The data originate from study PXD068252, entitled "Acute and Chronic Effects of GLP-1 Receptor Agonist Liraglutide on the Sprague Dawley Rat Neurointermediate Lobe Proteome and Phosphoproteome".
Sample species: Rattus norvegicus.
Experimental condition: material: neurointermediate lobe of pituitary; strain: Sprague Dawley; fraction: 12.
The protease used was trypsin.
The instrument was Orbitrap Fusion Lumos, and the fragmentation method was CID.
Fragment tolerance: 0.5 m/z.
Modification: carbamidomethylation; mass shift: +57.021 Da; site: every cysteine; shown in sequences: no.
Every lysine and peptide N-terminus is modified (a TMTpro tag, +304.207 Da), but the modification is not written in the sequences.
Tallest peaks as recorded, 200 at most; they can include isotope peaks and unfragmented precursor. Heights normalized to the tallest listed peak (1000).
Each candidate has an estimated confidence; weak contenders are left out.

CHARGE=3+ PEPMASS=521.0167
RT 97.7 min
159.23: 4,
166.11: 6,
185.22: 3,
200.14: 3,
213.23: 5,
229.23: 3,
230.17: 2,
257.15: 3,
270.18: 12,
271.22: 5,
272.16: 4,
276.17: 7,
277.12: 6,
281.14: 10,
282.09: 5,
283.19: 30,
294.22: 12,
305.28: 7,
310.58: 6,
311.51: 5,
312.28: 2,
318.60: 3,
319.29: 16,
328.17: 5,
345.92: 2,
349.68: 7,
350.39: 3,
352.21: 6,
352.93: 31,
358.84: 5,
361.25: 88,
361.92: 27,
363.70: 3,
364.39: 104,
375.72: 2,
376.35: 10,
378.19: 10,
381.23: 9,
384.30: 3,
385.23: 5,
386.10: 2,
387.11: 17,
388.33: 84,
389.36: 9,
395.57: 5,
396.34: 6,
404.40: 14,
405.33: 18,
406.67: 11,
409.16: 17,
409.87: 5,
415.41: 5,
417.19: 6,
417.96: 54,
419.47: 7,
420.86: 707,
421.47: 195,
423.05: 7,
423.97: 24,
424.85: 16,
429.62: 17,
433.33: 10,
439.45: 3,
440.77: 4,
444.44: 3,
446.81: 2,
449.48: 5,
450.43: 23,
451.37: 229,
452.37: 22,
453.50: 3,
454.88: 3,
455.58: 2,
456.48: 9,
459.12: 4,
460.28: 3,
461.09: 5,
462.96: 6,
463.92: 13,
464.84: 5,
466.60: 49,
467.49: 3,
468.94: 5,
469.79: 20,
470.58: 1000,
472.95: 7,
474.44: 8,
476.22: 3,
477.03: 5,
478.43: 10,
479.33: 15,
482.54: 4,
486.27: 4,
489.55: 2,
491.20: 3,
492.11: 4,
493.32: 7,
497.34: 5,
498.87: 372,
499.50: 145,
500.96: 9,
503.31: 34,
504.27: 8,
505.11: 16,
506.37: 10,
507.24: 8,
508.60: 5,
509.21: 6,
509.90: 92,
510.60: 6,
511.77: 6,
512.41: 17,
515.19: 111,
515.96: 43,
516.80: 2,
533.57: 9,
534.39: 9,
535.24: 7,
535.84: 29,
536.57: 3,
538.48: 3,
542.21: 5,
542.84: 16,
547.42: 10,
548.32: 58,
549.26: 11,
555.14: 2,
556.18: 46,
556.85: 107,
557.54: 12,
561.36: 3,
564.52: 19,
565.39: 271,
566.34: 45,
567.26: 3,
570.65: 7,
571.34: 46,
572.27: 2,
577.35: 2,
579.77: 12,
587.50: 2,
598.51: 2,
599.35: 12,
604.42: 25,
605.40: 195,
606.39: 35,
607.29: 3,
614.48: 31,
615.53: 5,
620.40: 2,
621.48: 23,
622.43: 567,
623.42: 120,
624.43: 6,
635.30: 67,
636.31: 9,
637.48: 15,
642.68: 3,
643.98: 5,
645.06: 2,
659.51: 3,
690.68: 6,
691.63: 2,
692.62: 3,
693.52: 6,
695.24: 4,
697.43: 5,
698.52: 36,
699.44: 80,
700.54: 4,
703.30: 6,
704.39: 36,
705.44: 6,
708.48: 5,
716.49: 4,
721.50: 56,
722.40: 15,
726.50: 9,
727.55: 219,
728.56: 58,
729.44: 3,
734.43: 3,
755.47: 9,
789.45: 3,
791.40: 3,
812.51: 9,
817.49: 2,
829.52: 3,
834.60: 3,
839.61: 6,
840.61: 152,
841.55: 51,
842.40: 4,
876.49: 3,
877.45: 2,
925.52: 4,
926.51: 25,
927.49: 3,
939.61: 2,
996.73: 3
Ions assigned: none
Interpretation: unknown
Precursor neutral mass: 1560.028 Da